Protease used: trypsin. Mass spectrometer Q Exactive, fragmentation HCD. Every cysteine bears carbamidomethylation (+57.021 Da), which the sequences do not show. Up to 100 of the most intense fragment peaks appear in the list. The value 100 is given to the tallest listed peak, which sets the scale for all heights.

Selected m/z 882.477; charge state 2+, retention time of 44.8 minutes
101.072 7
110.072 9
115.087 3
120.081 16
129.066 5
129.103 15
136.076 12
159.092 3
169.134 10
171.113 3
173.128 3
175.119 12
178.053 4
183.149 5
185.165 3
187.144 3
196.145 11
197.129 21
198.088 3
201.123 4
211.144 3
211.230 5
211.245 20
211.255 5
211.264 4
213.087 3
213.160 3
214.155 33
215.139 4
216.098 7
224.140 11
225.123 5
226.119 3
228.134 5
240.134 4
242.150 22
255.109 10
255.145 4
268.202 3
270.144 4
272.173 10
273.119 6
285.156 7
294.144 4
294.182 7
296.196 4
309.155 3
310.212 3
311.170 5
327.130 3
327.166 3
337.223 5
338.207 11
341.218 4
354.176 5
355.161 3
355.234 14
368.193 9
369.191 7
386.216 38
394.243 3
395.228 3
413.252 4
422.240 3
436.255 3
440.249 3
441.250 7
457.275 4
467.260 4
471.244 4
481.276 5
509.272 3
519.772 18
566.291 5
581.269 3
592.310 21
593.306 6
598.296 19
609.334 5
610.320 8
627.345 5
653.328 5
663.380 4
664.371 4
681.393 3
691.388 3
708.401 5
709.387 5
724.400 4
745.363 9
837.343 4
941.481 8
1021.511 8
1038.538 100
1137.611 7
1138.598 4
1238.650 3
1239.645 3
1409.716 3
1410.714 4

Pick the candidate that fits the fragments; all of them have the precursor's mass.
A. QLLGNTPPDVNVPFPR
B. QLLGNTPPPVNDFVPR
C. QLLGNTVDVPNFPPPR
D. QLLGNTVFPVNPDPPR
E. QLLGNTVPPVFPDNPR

Selected: E, QLLGNTVPPVFPDNPR. Matches (b and y ions) = 9 for A, 9 for B, 10 for C, 10 for D and 15 for E.

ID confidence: 99%
Fragment matches: 175.12 [y(1)]; 272.17 [y(2)]; 386.22 [y(3)]; 598.30 [y(5)]; 745.36 [y(6)]; 941.48 [y(8)]; 471.24 [y(8)++]; 1038.54 [y(9)]; 519.77 [y(9)++]; 1137.61 [y(10)]; 1238.65 [y(11)]; 1409.72 [y(13)]; 242.15 [b(2)]; 355.23 [b(3)]; 627.35 [b(6)]; 255.15 [y(2)-NH3]; 369.19 [y(3)-NH3]; 581.27 [y(5)-NH3]; 1021.51 [y(9)-NH3]; 224.14 [b(2)-H2O]; 225.12 [b(2)-NH3]; 337.22 [b(3)-H2O]; 338.21 [b(3)-NH3]; 394.24 [b(4)-H2O]; 395.23 [b(4)-NH3]; 509.27 [b(5)-NH3]; 609.33 [b(6)-H2O]; 610.32 [b(6)-NH3]; 708.40 [b(7)-H2O]; 709.39 [b(7)-NH3]; 101.07 [a(1)]; 214.16 [a(2)]; 169.13 [internal VP-CO]; 171.11 [internal LG]; 173.13 [internal TV-CO]; 197.13 [internal VP]; 198.09 [internal NT-H2O]; 201.12 [internal TV]; 213.09 [internal PD]; 216.10 [internal NT]; 255.11 [internal GNT-H2O]; 273.12 [internal GNT]; 285.16 [internal LGN]; 294.18 [internal VPP]; 327.13 [internal PDN]; 441.25 [internal PPVF]; 653.33 [internal PPVFPD]; 120.08 [immonium F]; 1239.65 [y(11) isotope]; 1410.71 [y(13) isotope]